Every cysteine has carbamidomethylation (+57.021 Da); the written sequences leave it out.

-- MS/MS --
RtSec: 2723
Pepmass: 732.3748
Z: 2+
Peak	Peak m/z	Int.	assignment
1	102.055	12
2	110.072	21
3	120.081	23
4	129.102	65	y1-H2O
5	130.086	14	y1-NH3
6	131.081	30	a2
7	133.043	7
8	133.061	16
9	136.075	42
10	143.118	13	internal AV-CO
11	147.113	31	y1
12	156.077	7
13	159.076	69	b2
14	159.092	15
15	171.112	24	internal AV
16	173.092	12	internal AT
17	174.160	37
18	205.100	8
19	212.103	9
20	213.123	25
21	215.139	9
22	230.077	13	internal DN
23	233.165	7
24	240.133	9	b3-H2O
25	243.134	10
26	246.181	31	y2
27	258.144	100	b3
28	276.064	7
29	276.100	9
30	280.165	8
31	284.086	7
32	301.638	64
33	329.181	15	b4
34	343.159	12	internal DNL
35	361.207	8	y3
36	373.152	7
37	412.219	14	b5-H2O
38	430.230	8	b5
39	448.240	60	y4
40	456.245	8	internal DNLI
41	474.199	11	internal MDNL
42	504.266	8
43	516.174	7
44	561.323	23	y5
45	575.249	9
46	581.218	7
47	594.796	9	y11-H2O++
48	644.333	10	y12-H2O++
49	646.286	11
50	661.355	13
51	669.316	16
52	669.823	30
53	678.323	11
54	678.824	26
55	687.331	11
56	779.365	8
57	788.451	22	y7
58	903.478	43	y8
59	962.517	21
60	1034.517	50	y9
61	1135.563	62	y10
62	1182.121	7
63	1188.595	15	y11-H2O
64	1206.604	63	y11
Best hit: SAVATMDNLISDVK - 99%
PTMs: none | Molecular formula: C61H106N16O23S | Calculated monoisotopic mass: 1462.7337 Da | Intensity explained: 61% | Cleavages seen: 11 of 13 | Observed mass: 1462.735 Da

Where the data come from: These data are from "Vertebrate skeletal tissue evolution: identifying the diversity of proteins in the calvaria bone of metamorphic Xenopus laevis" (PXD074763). The sample was obtained from Xenopus laevis. Sample conditions: material: calvaria bone (frontoparietal); time: stage NF60 (metamorphic tadpole). Proteolysis: trypsin. MS/MS on Q Exactive HF-X, fragmentation by HCD.